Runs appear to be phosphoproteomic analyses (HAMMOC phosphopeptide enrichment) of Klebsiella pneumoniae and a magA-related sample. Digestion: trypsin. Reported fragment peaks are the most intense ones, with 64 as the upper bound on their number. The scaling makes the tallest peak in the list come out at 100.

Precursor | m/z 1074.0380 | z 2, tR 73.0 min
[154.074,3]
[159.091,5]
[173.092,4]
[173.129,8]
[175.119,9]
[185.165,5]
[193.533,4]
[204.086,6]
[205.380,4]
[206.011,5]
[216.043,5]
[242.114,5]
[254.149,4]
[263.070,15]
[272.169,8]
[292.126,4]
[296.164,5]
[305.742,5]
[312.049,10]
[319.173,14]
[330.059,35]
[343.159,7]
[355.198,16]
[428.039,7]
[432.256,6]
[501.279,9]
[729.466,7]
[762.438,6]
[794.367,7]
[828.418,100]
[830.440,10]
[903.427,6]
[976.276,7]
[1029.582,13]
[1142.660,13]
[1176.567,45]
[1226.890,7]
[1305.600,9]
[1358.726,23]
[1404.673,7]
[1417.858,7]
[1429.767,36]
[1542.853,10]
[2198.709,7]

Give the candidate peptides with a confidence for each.
DM[+15.9949]VNELASEINADVVVIGSR
Confidence: 0.99
Close rivals: none close

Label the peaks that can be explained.
| m/z | ion |
|---|---|
| 175.12 | y(1)+ |
| 263.07 | b(2)+ |
| 319.17 | y(3)+ |
| 343.16 | internal-VNE |
| 432.26 | y(4)+ |
| 729.47 | y(7)+ |
| 1029.58 | y(10)+ |
| 1142.66 | y(11)+ |
| 1358.73 | y(13)+ |
| 1429.77 | y(14)+ |
| 1542.85 | y(15)+ |

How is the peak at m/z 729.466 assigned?
m/z 729.466: y(7)+, the last 7 residues (VVVIGSR), charge 1+.

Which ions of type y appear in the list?
y1, y3, y4, y7, y10, y11, y13, y14 and y15.

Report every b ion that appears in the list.
b2.